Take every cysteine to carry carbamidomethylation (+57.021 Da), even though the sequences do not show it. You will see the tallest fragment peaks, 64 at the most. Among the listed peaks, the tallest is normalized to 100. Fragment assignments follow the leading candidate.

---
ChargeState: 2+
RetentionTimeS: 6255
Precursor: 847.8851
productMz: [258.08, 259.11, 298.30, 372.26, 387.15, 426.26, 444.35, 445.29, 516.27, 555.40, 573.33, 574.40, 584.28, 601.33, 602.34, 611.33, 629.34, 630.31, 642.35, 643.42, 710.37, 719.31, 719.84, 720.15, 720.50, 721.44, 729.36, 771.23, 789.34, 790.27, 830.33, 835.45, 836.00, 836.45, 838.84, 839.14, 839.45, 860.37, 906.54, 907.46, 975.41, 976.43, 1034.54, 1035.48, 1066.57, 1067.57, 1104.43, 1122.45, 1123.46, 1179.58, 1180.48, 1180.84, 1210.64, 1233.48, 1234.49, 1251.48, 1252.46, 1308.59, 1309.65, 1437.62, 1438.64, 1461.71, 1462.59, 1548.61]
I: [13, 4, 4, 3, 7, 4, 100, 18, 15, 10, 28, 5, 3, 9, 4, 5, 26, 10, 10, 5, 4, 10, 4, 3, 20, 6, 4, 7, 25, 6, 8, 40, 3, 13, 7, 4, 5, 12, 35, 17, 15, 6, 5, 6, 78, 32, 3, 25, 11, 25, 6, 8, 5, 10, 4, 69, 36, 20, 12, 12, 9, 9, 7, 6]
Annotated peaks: b2 (258.08), b3 (387.15), y4-H2O (426.26), y4 (444.35), y4 13C (445.29), b4 (516.27), y5-H2O (555.40), y5 (573.33), y5 13C (574.40), a5 (601.33), b5-H2O (611.33), b5 (629.34), b5 13C (630.31), y12-H2O^2 (710.37), y12^2 (719.31), y6 (720.50), y6 13C (721.44), b6-H2O (771.23), b6 (789.34), b6 13C (790.27), y7 (835.45), p-H2O^2 (838.84), b7 (860.37), y8 (906.54), y8 13C (907.46), b8 (975.41), b8 13C (976.43), y9 (1066.57), y9 13C (1067.57), b9-H2O (1104.43), b9 (1122.45), b9 13C (1123.46), y10 (1179.58), y10 13C (1180.48), b10-H2O (1233.48), b10-H2O 13C (1234.49), b10 (1251.48), b10 13C (1252.46), y11 (1308.59), y11 13C (1309.65), y12 (1437.62), y12 13C (1438.64), b12 (1461.71), b12 13C (1462.59), b13 (1548.61)
Interpretation: AWEELCADFEPLSK
Assignment confidence: 99%
Molecular formula: C76H111N17O25S
Error: -6.0 ppm
Explained intensity: 89%
Cleavages seen: 11 of 13
Order not fixed by the main ion series: A1-W2, P11-L12

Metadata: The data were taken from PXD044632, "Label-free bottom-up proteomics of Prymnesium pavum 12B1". This one is from Prymnesium parvum. Recorded for this sample: strain: 12B1; material: lyophilized cell pellet; extract: tryptic peptides (urea/SDS lysate). enzyme=trypsin. MS/MS on Orbitrap Fusion, fragmentation by CID. MS2 resolution: low (0.5 m/z tolerance).